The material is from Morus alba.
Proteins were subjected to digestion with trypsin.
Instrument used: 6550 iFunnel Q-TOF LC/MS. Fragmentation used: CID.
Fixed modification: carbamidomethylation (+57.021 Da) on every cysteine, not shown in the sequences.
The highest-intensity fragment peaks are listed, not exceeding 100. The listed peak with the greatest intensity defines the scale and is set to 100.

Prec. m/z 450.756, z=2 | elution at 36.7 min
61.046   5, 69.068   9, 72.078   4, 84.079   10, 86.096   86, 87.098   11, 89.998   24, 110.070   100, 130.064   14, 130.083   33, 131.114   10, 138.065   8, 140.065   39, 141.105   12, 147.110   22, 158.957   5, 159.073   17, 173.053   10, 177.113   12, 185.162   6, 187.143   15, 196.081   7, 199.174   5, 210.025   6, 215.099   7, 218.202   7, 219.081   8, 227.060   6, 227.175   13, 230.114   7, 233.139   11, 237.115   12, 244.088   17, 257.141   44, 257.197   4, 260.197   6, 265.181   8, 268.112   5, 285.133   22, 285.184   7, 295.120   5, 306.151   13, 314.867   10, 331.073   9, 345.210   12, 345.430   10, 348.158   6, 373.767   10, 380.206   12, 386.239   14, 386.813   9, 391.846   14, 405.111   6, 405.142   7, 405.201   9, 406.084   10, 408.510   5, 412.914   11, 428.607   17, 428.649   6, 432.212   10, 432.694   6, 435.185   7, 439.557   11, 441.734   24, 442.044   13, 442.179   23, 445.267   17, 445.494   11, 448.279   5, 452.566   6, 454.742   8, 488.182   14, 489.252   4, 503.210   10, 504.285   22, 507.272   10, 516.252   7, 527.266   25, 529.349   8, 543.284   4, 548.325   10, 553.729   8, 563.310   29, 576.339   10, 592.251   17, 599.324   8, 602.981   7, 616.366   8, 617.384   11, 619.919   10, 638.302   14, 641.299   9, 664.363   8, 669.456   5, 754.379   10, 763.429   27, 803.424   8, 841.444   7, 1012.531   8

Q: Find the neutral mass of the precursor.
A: Neutral mass = 2 × (m/z − 1.00728) = 899.497 Da.

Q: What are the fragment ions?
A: 260.197 y2+ +LK, 616.366 y5+ +LEN, 763.429 y6+ +F, 285.133 b2+ +HF, 527.266 b4+ +LE, 641.299 b5+ +N, 754.379 b6+ +L, 380.206 b3-H2O+, 257.141 a2+, 84.079 immonium K-NH3, 86.096 immonium L/I, 110.070 immonium H, 87.098 immonium L/I 13C

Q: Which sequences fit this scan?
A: HFLENLK
Reliability: fairly confident, 90%

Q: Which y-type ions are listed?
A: y2, y5 and y6.

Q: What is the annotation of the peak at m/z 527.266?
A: m/z 527.266 represents b4+, namely the first 4 residues (HFLE), charge 1+.

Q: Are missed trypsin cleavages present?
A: Missed sites: 0.